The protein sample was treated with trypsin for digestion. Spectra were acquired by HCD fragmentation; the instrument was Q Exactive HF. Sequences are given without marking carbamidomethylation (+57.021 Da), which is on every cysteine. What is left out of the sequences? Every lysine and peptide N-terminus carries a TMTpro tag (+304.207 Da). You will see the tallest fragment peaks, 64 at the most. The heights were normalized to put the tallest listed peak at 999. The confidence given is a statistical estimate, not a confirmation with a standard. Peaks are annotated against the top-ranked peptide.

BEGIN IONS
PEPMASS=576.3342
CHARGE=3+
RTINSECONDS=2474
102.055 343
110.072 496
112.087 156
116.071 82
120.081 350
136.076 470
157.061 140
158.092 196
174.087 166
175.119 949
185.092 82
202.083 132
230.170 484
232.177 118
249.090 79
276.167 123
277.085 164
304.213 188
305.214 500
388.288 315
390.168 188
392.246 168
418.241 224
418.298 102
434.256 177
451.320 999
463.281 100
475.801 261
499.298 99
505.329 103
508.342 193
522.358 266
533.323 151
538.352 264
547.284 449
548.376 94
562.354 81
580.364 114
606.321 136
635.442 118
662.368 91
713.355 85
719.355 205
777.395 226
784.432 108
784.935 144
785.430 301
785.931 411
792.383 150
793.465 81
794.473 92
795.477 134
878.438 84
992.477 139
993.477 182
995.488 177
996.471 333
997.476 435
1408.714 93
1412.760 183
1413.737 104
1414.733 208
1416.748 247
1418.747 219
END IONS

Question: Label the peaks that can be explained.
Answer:
175.119  y1+ +R
304.213  y2++ +K
475.801  y5++ +TIE
434.256  b1+ +E
533.323  b2+ +V
662.368  b3+ +E
777.395  b4+ +D
878.438  b5+ +T
158.092  y1-NH3+
505.329  a2+
102.055  immonium E
112.087  immonium R-NH3
305.214  cleaved tag

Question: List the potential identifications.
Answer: EVEDTIEKR (0.99)

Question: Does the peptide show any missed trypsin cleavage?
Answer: 1, after K8.

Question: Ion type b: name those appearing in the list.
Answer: b1, b2, b3, b4 and b5.

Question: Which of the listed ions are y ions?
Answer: y1, y2 and y5.

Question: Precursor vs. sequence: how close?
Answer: theoretical_mz=576.3325; error=+2.9 ppm.